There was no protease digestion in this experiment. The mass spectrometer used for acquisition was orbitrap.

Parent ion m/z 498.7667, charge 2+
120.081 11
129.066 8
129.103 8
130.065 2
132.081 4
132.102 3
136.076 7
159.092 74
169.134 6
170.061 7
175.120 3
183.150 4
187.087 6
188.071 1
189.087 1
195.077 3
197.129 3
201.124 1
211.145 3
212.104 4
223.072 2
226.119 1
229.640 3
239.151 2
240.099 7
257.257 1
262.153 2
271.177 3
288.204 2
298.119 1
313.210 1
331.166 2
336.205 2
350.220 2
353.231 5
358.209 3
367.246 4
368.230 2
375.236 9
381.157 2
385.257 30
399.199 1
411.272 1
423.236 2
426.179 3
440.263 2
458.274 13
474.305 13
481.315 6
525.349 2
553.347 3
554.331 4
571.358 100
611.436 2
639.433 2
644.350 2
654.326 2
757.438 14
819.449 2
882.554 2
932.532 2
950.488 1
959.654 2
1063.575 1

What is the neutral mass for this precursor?
995.519 Da, found by subtracting 1.00728 from the m/z and multiplying the difference by 2.

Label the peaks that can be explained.
132.102 y1+; 375.236 y3+; 474.305 y4+; 571.358 y5+; 757.438 y6+; 240.099 b2+; 426.179 b3+; 201.124 y2-H2O+; 358.209 y3-NH3+; 553.347 y5-H2O+; 554.331 y5-NH3+; 223.072 b2-NH3+; 212.104 a2+; 169.134 int PV-CO; 197.129 int PV; 353.231 int PVR; 440.263 int PVRS; 159.092 W immonium

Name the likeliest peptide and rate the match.
  [Gln->pyro-Glu]-QQWPVRSI (98%)

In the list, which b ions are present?
b2 and b3.